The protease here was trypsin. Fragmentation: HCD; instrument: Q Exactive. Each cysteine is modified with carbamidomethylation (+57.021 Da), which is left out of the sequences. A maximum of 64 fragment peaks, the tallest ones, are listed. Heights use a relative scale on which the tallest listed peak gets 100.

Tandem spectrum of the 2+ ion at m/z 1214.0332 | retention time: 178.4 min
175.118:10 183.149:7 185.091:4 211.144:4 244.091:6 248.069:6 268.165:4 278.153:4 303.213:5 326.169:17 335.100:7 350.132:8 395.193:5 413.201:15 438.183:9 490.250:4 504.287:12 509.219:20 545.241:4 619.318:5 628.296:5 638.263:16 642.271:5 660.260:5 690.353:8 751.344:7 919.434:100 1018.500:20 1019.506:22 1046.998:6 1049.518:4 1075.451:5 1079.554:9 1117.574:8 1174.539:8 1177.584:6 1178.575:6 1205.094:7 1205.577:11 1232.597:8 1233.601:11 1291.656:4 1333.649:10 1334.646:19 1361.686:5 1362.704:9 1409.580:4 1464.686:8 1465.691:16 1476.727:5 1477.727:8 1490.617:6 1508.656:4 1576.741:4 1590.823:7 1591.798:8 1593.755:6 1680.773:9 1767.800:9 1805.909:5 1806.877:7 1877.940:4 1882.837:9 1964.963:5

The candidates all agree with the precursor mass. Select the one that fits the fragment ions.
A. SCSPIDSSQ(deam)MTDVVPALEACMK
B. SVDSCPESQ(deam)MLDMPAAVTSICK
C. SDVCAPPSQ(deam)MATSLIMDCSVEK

(A)
The counts of b and y ions that match are 21 for A, 0 for B and 0 for C.

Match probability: 98%
What each peak is:
y2	278.15
y3	438.18
y4	509.22
y5	638.26
y6	751.34
y8	919.43
y9	1018.50
y10	1117.57
y11	1232.60
y12	1333.65
y13	1464.69
y14	1593.76
y15	1680.77
y16	1767.80
y17	1882.84
y19^2+	1047.00
b2	248.07
b3	335.10
b5	545.24
b6	660.26
b13	1409.58
b14-H2O	1490.62
PI-CO internal	183.15
SP internal	185.09
PI internal	211.14
VPA internal	268.17
PID internal	326.17
SPID internal	413.20
y9 isotope	1019.51
y11 isotope	1233.60